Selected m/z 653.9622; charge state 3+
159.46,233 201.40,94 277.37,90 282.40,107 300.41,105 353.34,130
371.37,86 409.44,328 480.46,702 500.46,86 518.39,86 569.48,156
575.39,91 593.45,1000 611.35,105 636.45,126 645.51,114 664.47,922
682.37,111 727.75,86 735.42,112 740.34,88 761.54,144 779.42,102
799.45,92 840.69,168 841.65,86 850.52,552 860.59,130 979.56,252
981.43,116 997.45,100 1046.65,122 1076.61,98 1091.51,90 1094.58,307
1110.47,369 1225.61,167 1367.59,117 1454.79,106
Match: EAVAFGC(cam)MDEWALAYAR (99%)
PTMs: carbamidomethylation on C7; Molecular formula: C87H126N22O26S2; Theoretical neutral mass: 1958.8655 Da; Precursor error: -0.4 ppm; Explained intensity: 66%; Neutral mass: 1958.865 Da
Peak identities:
159.46,233(?) 201.40,94(?) 277.37,90(?) 282.40,107(?) 300.41,105(?) 353.34,130(?)
371.37,86(b4) 409.44,328(y3) 480.46,702(y4) 500.46,86(?) 518.39,86(b5) 569.48,156(?)
575.39,91(b6 or y5-H2O) 593.45,1000(y5) 611.35,105(?) 636.45,126(?) 645.51,114(?) 664.47,922(y6)
682.37,111(?) 727.75,86(?) 735.42,112(b7) 740.34,88(?) 761.54,144(?) 779.42,102(?)
799.45,92(?) 840.69,168(?) 841.65,86(?) 850.52,552(y7) 860.59,130(?) 979.56,252(y8)
981.43,116(b9) 997.45,100(?) 1046.65,122(?) 1076.61,98(y9-H2O) 1091.51,90(?) 1094.58,307(y9)
1110.47,369(b10) 1225.61,167(y10) 1367.59,117(b12) 1454.79,106(?)

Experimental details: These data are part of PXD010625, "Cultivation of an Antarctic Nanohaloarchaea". Experimental condition: run type: fraction series; organism: Candidatus Nanohaloarchaeum antarcticus with Halorubrum lacusprofundi (enrichment co-culture); material: cells (whole cell protein extract); extract: SDS-PAGE gel slice, in-gel trypsin digest; fraction: gel slice 52-95 kDa. Proteolysis: trypsin. The instrument in this experiment was Orbitrap Fusion Lumos. MS2 resolution: low (0.5 m/z tolerance).